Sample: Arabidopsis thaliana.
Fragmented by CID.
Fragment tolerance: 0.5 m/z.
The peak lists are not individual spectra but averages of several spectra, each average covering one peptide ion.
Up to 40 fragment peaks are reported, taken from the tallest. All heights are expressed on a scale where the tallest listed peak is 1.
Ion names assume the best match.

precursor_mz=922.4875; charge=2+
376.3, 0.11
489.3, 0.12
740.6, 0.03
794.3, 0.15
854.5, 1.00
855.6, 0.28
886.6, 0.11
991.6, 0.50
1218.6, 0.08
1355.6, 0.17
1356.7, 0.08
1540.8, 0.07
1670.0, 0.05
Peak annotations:
ion	m/z
b5	854.5
b5 iso1	855.6
y11	1355.6
y6	794.3
b2	489.3
b1	376.3
y11 iso1	1356.7
y10	1218.6
b11	1540.8
b12	1670.0
Leading candidate: (itraq8)-AIHLDPVPFDMER (99%)
Mods: an iTRAQ 8-plex tag on the N-terminus
Chemical formula: C76[13C]7H130N21[15N]O23S
Intensity explained: 77%
Bond coverage: 7 of 12
Protein match: Long chain acyl-CoA synthetase 4 (LACS4, Q9T0A0)
Protein positions: 617-629
Order not fixed by the main ion series: L4-D5, P6-V7, P8-M11